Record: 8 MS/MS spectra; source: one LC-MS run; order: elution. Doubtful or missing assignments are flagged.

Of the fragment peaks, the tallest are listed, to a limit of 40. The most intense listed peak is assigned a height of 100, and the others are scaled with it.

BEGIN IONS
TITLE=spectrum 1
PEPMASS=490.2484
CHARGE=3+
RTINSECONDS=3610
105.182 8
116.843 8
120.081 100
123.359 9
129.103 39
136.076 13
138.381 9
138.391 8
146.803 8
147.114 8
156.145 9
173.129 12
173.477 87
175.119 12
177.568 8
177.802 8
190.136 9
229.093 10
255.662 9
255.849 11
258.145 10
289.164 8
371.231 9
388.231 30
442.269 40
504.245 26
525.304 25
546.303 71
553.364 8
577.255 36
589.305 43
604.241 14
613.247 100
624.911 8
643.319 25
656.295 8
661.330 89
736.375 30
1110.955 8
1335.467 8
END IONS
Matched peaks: 120.081 -> F immonium, 661.330 -> y6, 546.303 -> y5, 589.305 -> b5, 442.269 -> b4, 736.375 -> b6, 388.231 -> y3, 525.304 -> b5-CH4SO, 643.319 -> y6-H2O, 175.119 -> y1, 258.145 -> internal GTV, 371.231 -> b3, 289.164 -> y2
First choice: KLEAM(ox)FADGTVNR via the M+1 peak - 99%
Mods: oxidation on M5; Share of listed intensity explained: 50%; Source protein: Small ribosomal subunit protein uS2 (rpsB, Q72DQ5); Measured neutral mass: 1467.723 Da (M+1 peak)

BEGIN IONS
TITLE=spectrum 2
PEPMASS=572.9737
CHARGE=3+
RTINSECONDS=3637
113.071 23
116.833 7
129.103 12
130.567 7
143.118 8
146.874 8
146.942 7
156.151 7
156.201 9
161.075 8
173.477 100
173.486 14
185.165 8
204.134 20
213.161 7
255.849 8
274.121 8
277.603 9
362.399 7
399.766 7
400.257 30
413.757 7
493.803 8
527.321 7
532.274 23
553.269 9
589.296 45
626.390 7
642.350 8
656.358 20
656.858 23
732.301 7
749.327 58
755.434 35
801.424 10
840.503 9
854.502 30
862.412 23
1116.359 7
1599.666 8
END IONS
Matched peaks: 749.327 -> y8, 589.296 -> y7, 755.434 -> b7, 854.502 -> b8, 862.412 -> y9, 532.274 -> y6, 204.134 -> y2, 129.103 -> y1-H2O, 642.350 -> b6, 732.301 -> y8-NH3
First choice: VEKGEVLVIC(cam)GPSGSGK via the M+1 peak - 90%
Mods: carbamidomethylation on C10; Share of listed intensity explained: 40%; Source protein: Amino acid ABC transporter, ATP-binding protein (DVU_2343, Q729K7); Measured neutral mass: 1715.899 Da (M+1 peak)

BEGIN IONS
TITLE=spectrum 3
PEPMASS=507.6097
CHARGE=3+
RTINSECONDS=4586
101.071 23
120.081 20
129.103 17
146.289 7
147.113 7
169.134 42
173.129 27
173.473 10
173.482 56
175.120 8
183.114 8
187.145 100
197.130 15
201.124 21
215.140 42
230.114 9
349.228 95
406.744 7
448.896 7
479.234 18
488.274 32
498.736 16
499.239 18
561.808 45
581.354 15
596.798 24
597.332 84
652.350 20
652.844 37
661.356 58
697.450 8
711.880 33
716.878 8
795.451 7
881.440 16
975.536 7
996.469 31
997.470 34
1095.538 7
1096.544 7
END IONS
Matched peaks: 187.145 -> a2, 215.140 -> b2, 997.470 -> y9+i, 996.469 -> y9, 596.798 -> y11^2, 120.081 -> F immonium, 499.239 -> y9^2+i, 129.103 -> y1-H2O, 498.736 -> y9^2, 881.440 -> y8, 197.130 -> b2-H2O, 147.113 -> y1, 1096.544 -> y10+i, 1095.538 -> y10
First choice: TLLPVDGKTEGFDK via the M+1 peak - 85%
Mods: none; Share of listed intensity explained: 34%; Source protein: Conserved domain protein (DVU_0949, Q72DI0); Measured neutral mass: 1519.807 Da (M+1 peak)

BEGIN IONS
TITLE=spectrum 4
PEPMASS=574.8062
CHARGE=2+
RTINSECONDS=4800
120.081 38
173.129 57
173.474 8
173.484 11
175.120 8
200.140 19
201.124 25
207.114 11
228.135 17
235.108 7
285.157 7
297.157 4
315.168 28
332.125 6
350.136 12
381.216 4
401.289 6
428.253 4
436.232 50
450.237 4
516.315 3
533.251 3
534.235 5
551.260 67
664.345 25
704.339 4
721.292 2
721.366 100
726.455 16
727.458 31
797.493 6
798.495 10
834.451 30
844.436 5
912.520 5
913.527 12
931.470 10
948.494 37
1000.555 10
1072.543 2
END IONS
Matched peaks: 721.366 -> y7, 551.260 -> y5, 173.129 -> a2, 436.232 -> y4, 120.081 -> F immonium, 948.494 -> y9, 834.451 -> y8, 315.168 -> b3, 201.124 -> b2, 664.345 -> y6, 200.140 -> internal LN-CO, 228.135 -> internal LN, 931.470 -> y9-NH3, 175.120 -> y1, 285.157 -> internal NLG, 534.235 -> y5-NH3, 297.157 -> b3-H2O, 704.339 -> y7-NH3, 428.253 -> b4
First choice: SLNLGIN(deam)GFGR - 99%
Mods: deamidation on N7; Share of listed intensity explained: 75%; Source protein: Glyceraldehyde-3-phosphate dehydrogenase (gap-2, Q72A53); Measured neutral mass: 1147.598 Da

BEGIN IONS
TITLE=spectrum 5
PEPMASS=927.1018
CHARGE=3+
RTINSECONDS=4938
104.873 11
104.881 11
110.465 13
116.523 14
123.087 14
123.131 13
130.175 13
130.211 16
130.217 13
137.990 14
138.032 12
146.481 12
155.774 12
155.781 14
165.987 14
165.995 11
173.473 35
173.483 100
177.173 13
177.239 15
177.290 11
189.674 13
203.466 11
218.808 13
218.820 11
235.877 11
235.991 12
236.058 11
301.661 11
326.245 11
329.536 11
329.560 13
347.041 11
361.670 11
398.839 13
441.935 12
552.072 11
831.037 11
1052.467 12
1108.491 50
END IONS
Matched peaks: 1108.491 -> y9, 326.245 -> b3
First choice: VLLVDC(cam)DPQANSTSGLGFDQEDIER via the M+1 peak - 55%
Measured neutral mass: 2778.284 Da (M+1 peak)

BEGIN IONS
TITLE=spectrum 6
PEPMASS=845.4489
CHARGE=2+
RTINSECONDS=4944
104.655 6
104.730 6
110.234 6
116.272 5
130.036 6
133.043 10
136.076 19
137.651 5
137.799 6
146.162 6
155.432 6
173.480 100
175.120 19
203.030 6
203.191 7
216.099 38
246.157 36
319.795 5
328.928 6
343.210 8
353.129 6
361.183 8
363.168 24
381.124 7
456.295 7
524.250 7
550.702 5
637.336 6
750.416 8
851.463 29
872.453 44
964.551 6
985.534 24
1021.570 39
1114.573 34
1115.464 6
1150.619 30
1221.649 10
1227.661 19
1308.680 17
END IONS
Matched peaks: 872.453 -> y8, 216.099 -> b2, 246.157 -> y2, 1114.573 -> y10, 363.168 -> b3, 985.534 -> y9, 175.120 -> y1, 1227.661 -> y11, 343.210 -> y3, 456.295 -> y4
First choice: SQFVLEIGTEELPAR via the M+1 peak - 99%
Mods: none; Share of listed intensity explained: 40%; Source protein: Glycine--tRNA ligase beta subunit (glyS, Q72AU3); Measured neutral mass: 1688.883 Da (M+1 peak)

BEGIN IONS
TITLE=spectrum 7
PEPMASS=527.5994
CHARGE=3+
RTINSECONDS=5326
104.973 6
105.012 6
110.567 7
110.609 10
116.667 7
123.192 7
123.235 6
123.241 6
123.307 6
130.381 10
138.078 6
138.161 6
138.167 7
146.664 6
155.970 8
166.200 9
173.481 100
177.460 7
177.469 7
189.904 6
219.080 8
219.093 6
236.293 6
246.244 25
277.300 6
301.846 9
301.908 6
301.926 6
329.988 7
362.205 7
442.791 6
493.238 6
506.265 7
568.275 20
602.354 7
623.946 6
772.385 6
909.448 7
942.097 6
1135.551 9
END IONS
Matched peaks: 568.275 -> y9^2, 1135.551 -> y9, 219.080 -> b2, 909.448 -> y7, 772.385 -> y6
First choice: M(ox)AIIPEHLRPEEE via the M+1 peak - 70%
Measured neutral mass: 1579.776 Da (M+1 peak)

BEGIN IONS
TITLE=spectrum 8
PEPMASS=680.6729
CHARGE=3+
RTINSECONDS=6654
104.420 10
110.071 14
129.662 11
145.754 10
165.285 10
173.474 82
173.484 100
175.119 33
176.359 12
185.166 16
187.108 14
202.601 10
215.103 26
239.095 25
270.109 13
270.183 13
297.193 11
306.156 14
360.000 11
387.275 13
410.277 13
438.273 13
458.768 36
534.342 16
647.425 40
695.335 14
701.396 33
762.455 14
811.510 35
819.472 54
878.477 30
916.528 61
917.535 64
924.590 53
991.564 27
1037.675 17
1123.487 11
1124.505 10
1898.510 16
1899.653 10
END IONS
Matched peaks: 917.535 -> y8+i, 916.528 -> y8, 819.472 -> y7, 647.425 -> y5, 458.768 -> y8^2, 175.119 -> y1, 215.103 -> b2, 534.342 -> y4, 187.108 -> a2, 306.156 -> internal PAH, 762.455 -> y6, 110.071 -> H immonium, 695.335 -> y12-NH3^2, 270.109 -> internal PGD, 387.275 -> y3, 1123.487 -> b10
First choice: VDPAHLTDC(cam)NPGDLFVIR via the M+1 peak - 90%
Mods: carbamidomethylation on C9; Share of listed intensity explained: 43%; Source protein: Carbonic anhydrase (cynT, Q72B61); Measured neutral mass: 2038.997 Da (M+1 peak)

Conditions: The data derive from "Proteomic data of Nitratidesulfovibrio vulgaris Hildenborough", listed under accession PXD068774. The sample under study is from Nitratidesulfovibrio vulgaris str. Hildenborough. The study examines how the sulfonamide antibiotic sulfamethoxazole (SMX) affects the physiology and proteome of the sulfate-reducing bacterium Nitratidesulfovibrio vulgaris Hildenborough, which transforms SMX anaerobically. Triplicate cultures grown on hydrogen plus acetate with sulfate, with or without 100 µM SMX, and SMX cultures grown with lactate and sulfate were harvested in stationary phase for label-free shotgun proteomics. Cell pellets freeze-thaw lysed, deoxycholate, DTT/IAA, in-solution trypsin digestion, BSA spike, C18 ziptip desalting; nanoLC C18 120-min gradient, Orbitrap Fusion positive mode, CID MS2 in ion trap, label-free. Recorded for this sample: strain: Hildenborough DSM 644; material: whole cell pellet; treatment: no sulfamethoxazole; dose: 0 µM; medium: hydrogen, acetate, sulfate; time: day 31, late stationary phase; extract: tryptic digest of crude extract. The digestion used trypsin. MS instrument: Orbitrap Fusion | fragmentation: HCD.